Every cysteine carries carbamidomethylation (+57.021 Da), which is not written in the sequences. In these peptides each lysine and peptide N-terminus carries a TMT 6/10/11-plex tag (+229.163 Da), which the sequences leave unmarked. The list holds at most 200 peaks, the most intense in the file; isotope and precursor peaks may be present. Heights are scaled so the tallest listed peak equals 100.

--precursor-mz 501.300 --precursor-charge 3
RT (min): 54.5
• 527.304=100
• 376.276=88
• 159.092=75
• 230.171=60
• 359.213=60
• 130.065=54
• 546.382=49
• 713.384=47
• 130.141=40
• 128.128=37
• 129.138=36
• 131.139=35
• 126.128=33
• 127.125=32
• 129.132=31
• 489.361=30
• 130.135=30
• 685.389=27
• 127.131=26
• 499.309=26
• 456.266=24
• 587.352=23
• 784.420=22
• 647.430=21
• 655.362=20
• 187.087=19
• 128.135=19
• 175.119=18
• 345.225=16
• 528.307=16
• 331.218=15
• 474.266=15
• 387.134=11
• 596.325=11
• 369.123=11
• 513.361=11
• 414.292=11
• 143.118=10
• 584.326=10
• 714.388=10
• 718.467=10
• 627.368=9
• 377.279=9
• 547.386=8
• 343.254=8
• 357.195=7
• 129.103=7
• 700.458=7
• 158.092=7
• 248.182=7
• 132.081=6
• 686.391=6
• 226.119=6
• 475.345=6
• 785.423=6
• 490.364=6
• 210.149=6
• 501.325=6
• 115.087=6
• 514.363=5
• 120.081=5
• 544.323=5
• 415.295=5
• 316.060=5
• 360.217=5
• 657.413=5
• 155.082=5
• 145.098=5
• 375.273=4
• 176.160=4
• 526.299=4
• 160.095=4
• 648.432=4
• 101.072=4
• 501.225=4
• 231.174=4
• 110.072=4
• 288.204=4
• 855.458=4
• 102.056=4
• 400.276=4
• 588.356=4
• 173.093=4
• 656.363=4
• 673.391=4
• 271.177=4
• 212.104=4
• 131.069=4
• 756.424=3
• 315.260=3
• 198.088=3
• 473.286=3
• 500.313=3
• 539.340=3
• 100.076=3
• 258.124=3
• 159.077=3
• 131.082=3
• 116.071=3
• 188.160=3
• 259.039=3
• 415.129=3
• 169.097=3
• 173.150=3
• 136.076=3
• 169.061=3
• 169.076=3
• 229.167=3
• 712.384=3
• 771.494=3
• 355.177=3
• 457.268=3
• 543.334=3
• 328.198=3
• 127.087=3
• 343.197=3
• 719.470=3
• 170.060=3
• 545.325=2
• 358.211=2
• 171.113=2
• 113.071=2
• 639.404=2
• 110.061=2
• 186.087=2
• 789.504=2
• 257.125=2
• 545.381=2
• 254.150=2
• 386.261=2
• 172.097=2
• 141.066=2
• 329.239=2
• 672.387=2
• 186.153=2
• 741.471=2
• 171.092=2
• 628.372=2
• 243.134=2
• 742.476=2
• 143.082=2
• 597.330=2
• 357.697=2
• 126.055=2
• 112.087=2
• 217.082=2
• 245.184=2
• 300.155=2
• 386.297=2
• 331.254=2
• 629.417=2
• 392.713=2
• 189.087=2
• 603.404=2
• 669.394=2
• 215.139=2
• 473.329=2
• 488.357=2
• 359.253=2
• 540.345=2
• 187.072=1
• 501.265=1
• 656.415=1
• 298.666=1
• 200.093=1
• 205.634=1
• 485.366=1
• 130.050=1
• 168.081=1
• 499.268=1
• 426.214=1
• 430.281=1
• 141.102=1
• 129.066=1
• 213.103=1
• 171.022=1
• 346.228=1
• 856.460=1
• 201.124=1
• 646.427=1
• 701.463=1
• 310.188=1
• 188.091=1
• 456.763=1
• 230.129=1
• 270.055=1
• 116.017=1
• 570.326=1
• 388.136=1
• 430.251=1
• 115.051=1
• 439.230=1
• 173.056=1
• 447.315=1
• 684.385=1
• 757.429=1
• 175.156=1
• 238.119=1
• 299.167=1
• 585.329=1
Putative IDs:
1. EPAWAATGLK (high, 99%)
Modified residues: only the fixed ones; Elemental formula: C64[13C]8H114N14[15N]2O18; Matched intensity: 68%; Bonds covered: 9 of 9; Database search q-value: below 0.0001; Source protein: Striated muscle-specific serine/threonine-protein kinase (Speg, Q62407); Observed mass: 1500.878 Da
Fragment ions: y1 = 376.276, y2 = 489.361, y2²⁺ = 245.184, y3 = 546.382, y4 = 647.430, y5 = 718.467, y6 = 789.504, b1 = 359.213, b2 = 456.266, b3 = 527.304, b4 = 713.384, b5 = 784.420, b6 = 855.458, y1-NH3 = 359.253, y4-H2O = 629.417, y5-H2O = 700.458, y6-H2O = 771.494, a1 = 331.218, a3 = 499.309, a4 = 685.389, a5 = 756.424, int AA-CO = 115.087, int TG-CO = 131.082, int TG-H2O = 141.066, int PA-CO = 141.102, int AA = 143.082, int GL-CO = 143.118, int AT-CO = 145.098, int AT-H2O = 155.082, int TG = 159.077, int PA = 169.097, int GL = 171.113, int AT = 173.093, int AW-CO = 230.129, int AW = 258.124, int ATGL = 343.197, int PAW = 355.177, int PAWA = 426.214, imm(E) = 102.056, imm(W) = 159.092, tag ion = 230.171, reporter = 126.128, reporter = 127.125, reporter = 127.131, reporter = 128.128, reporter = 128.135, reporter = 129.132, reporter = 129.138, reporter = 130.135, reporter = 130.141, reporter = 131.139, imm(W) M+1 = 160.095, tag ion M+1 = 231.174, b1 M+1 = 360.217, y1 M+1 = 377.279, b2 M+1 = 457.268, y2 M+1 = 490.364, a3 M+1 = 500.313, b3 M+1 = 528.307, y3 M+1 = 547.386, y4 M+1 = 648.432, a4 M+1 = 686.391, y5-H2O M+1 = 701.463, b4 M+1 = 714.388, y5 M+1 = 719.470, a5 M+1 = 757.429, b5 M+1 = 785.423, b6 M+1 = 856.460

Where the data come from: In terms of species, the sample is from Mus musculus. Proteins were cut into peptides with trypsin. The experiment used Q Exactive HF as its mass spectrometer.